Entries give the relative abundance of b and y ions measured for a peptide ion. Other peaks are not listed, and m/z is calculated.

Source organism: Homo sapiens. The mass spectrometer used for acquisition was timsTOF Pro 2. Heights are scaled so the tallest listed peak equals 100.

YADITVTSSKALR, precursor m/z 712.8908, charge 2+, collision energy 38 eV
235.108	76	b2
288.203	60	y2
350.135	33	b3
359.240	29	y3
463.219	47	b4
487.335	71	y4
564.266	18	b5
574.367	57	y5
661.399	100	y6
762.447	80	y7
861.515	68	y8
962.563	52	y9
1075.647	25	y10
1190.674	53	y11

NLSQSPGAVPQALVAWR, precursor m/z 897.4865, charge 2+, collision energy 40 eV
315.166	45	b3
361.198	32	y2
432.235	32	y3
530.257	100	b5
531.304	45	y4
627.310	48	b6
715.425	75	y6
843.484	32	y7
854.437	15	b9
940.536	91	y8
1039.605	31	y9
1079.548	49	b11
1110.642	15	y10
1167.663	29	y11
1264.716	33	y12
1351.748	73	y13
1362.738	32	b14

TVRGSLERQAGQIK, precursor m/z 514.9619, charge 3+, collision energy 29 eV
414.246	33	b4
445.277	35	y4
450.257	43	b8++
501.278	15	b5
514.286	100	b9++
516.314	8	y5
549.804	33	b10++
578.315	37	b11++
614.362	16	b6
642.344	80	b12++
644.373	38	y6
698.886	34	b13++
743.405	16	b7
899.506	8	b8

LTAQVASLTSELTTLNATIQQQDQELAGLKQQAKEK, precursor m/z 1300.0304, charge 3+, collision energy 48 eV
414.235	53	b4
731.405	39	y6
1214.663	25	b12
1292.190	100	y23++
1463.778	17	y26++
1507.294	42	y27++
1557.818	86	y28++
1614.359	39	y29++

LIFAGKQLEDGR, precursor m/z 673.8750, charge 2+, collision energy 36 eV
227.175	21	b2
232.140	44	y2
347.167	25	y3
374.244	56	b3
445.281	60	b4
476.210	46	y4
589.294	48	y5
630.397	94	b6
717.353	96	y6
758.456	48	b7
845.448	50	y7
902.469	100	y8
973.506	21	y9
1115.609	52	b10
1120.575	48	y10
1172.631	21	b11

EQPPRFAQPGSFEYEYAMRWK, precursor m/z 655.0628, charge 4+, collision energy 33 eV
258.108	66	b2
355.161	47	b3
427.721	53	y6++
452.214	56	b4
489.293	100	y3
492.242	69	y7++
526.270	28	b9++
573.774	33	y8++
598.296	63	b11++
608.315	29	b5
620.334	24	y4
691.371	49	y5
755.345	14	y11++
826.421	12	b7
832.382	31	y13++
854.434	55	y6
954.479	25	b8
983.477	95	y7
1108.553	36	b10
1146.540	60	y8
1422.651	38	y10

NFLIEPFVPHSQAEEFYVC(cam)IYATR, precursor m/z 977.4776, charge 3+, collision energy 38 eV
262.119	21	b2
347.204	9	y3
375.203	100	b3
441.729	25	y7++
488.287	19	b4
510.267	20	y4
596.795	12	y9++
617.329	21	b5
623.351	12	y5
783.382	9	y6
861.451	4	b7
882.450	19	y7
937.431	9	y15++
960.519	4	b8
985.957	11	y16++
1035.491	18	y17++
1045.514	12	y8
1109.025	4	y18++
1157.552	64	y19++
1192.582	4	y9
1222.073	29	y20++
1278.615	24	y21++
1321.625	10	y10
1328.133	9	b22++
1335.157	20	y22++
1450.667	8	y11

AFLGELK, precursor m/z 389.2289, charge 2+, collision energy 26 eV
260.197	53	y2
389.239	27	y3
446.261	71	y4
559.345	100	y5
706.413	24	y6

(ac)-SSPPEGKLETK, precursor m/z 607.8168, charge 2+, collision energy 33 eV
248.160	100	y2
377.203	98	y3
411.187	39	b4
490.287	47	y4
618.382	67	y5
675.404	47	y6
901.499	90	y8
967.473	47	b9
998.552	24	y9
1085.584	45	y10

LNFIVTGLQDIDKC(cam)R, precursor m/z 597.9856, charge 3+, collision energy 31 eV
228.134	56	b2
375.203	100	b3
467.724	26	y7++
552.777	62	y9++
578.271	31	y4
603.301	58	y10++
652.835	26	y11++
691.356	25	y5
709.377	58	y12++
806.383	43	y6
934.441	32	y7
1104.547	64	y9
1205.594	30	y10

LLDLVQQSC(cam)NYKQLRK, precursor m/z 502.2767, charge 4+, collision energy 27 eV
272.682	24	y4++
303.214	35	y2
342.202	42	b3
416.298	52	y3
455.286	25	b4
544.357	37	y4
554.355	15	b5
555.298	51	y8++
598.814	51	y9++
662.843	100	y10++
776.407	11	y12++
835.515	10	y6
949.558	20	y7